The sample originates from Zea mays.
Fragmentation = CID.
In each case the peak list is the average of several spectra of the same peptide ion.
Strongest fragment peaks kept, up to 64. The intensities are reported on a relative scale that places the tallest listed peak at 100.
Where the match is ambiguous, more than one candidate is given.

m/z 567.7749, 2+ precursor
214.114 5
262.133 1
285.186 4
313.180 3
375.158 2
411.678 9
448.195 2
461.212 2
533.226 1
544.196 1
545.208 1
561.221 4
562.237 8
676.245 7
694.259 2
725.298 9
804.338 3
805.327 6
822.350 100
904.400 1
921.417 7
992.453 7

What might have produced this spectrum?
AAAVPYNGEDK
Match probability: 0.99

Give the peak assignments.
mz,ion
262.133,y2
448.195,y4
562.237,y5
725.298,y6
822.350,y7
411.678,y7(2+)
921.417,y8
461.212,y8(2+)
992.453,y9
214.114,b3
313.180,b4
545.208,y5-17
804.338,y7-18
805.327,y7-17
904.400,y8-17
285.186,a4
375.158,int PYN
561.221,int PYNGE
676.245,int PYNGED